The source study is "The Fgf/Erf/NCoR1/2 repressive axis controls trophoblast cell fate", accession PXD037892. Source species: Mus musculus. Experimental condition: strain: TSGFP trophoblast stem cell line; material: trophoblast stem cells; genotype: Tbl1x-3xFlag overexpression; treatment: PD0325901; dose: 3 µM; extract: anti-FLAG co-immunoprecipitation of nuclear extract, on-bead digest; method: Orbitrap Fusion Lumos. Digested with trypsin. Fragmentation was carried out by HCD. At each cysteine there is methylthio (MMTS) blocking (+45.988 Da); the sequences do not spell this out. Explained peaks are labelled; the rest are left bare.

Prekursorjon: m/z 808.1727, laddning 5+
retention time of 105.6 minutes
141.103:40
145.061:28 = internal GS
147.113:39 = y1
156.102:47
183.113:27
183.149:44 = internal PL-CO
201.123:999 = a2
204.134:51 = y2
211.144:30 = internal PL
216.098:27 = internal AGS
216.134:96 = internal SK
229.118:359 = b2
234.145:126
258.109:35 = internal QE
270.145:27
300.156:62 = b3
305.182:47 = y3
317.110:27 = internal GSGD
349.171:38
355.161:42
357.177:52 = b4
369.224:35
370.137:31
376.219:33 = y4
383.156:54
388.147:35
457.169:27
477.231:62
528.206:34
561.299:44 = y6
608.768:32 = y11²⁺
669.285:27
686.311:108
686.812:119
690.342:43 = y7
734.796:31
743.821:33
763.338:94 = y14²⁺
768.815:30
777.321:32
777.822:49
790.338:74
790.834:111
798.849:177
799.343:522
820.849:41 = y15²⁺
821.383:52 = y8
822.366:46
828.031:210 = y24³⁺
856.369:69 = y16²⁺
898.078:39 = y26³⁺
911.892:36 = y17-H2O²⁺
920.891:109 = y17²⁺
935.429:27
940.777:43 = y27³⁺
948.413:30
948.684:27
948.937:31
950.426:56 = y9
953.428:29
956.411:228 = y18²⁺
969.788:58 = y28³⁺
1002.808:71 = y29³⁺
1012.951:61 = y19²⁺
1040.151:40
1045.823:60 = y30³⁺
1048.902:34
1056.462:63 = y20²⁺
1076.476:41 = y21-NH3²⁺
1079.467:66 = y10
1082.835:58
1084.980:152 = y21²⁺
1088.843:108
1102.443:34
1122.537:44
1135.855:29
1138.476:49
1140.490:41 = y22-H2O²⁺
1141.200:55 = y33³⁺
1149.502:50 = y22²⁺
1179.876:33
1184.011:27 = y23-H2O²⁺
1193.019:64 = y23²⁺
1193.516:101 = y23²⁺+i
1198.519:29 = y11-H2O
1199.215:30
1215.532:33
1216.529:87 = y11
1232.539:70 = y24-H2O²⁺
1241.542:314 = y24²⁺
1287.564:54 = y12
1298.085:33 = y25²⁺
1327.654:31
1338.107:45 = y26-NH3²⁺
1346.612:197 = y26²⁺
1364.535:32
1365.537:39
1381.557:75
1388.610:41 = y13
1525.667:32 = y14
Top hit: DIAGSGDGTQEVSKPLPSEGSLAEADHTAHEEMEANATGK
Confidence: very strong
Alternatives: none
Modifications: none | Elemental formula: C165H262N48O68S | Precursor error: +0.8 ppm | Intensity explained: 63% | Bond coverage: 33 of 39 | Source protein: SAFB-like transcription modulator (Sltm, Q8CH25) | Protein's organism: Mus musculus | Observed mass: 4035.827 Da | Order not shown by the fragments: D1-I2, S5-D7, G8-Q10, A35-N36